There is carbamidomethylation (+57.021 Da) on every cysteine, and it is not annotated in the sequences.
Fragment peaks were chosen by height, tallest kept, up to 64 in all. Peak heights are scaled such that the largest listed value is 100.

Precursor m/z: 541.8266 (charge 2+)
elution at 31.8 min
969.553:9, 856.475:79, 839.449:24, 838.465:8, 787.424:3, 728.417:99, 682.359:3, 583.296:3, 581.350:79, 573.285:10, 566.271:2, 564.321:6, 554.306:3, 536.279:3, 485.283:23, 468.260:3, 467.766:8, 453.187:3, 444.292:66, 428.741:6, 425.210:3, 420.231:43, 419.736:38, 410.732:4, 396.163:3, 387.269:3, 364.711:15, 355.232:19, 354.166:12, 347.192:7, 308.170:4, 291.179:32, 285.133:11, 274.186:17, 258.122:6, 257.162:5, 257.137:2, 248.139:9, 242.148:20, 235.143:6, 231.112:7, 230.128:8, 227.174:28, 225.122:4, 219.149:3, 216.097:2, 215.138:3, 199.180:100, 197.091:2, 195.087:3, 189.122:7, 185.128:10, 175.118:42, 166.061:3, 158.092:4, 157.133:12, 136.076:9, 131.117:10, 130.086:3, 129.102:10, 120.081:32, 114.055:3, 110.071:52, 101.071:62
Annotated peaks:
175.12 y1 +R
274.19 y2 +V
387.27 y3 +L
444.29 y4 +G
581.35 y5 +H
291.18 y5++
728.42 y6 +F
364.71 y6++
856.48 y7 +Q
428.74 y7++
969.55 y8 +L
485.28 y8++
227.17 b2 +LL
355.23 b3 +Q
158.09 y1-NH3
257.16 y2-NH3
564.32 y5-NH3
839.45 y7-NH3
420.23 y7-NH3++
199.18 a2
195.09 HG internal
242.15 LQ internal
257.14 FH-CO internal
285.13 FH internal
308.17 HGL internal
101.07 immonium Q
110.07 immonium H
120.08 immonium F
Top candidate: LLQFHGLVR
How sure: high
Other contenders: none
Modifications: none
Chemical formula: C51H83N15O11
Calculated mass: 1081.6396 Da
Intensity explained: 79%
Source protein: Endothelial protein C receptor (PROCR, Q9UNN8)
Protein's organism: Homo sapiens
Order taken from the database: none

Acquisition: Origin (species): Homo sapiens. Sample details: run type: fraction series; strain: HCCLM3; material: cells; health: hepatocellular carcinoma; method: Q Exactive, data-dependent LC-MS/MS. The technique used to fragment the peptides was HCD.